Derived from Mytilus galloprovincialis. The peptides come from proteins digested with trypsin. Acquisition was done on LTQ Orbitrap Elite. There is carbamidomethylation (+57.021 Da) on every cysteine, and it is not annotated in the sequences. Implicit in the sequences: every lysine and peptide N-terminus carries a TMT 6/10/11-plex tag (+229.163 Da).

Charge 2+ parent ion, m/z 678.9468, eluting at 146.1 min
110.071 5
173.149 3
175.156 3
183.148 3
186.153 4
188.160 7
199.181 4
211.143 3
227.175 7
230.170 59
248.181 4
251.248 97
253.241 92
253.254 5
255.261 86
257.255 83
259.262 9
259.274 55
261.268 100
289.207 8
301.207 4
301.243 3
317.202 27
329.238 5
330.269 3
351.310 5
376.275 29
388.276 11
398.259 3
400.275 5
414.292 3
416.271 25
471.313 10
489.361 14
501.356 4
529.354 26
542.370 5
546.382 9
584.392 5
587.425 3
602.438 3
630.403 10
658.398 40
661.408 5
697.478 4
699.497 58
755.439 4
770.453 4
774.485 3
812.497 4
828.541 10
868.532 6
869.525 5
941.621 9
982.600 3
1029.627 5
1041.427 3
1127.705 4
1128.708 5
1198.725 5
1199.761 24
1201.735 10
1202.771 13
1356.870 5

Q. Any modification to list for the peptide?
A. Negative.

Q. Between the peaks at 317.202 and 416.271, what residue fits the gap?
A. The distance between the peaks is 99.069, which fits the residue mass of valine (V), 99.068.

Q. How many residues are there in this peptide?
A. 8 residues long.

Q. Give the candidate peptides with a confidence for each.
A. SVLEPLLK
ID confidence: very high, 99%

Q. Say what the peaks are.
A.
mz,ion
376.275,y1
489.361,y2
602.438,y3
699.497,y4
828.541,y5
941.621,y6
471.313,y6++
317.202,b1
416.271,b2
529.354,b3
658.398,b4
868.532,b6
398.259,b2-H2O
289.207,a1
388.276,a2
501.356,a3
630.403,a4
230.170,whole tag

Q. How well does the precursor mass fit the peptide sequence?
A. The error is -0.2 ppm, given a calculated m/z of 678.9470.